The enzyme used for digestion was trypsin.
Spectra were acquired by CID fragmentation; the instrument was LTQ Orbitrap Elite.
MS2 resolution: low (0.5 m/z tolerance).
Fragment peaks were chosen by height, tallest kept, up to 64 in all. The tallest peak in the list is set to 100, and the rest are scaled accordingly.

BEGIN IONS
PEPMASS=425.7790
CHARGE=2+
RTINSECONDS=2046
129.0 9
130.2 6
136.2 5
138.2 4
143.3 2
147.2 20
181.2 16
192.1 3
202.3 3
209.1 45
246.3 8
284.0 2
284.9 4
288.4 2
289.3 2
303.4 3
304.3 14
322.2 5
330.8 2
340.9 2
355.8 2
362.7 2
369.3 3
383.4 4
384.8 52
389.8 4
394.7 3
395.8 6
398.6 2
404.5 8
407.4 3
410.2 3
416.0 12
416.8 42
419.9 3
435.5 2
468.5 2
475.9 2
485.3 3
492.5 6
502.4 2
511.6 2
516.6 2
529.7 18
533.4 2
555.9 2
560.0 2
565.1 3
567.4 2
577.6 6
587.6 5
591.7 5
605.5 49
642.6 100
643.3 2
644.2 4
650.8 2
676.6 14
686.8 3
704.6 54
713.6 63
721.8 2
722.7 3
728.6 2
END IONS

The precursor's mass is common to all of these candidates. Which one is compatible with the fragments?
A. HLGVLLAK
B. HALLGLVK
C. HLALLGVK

Answer: B, HALLGLVK. Count of matched b and y ions: 5 for A, 13 for B and 11 for C.

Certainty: 99%
Peak annotations: 147.2 [y1] | 246.3 [y2] | 642.6 [y6] | 713.6 [y7] | 435.5 [b4] | 492.5 [b5] | 605.5 [b6] | 704.6 [b7] | 304.3 [b3-H2O] | 181.2 [a2] | 407.4 [a4] | 676.6 [a7] | 209.1 [y4^2 or b2] | 416.8 [prec-H2O^2]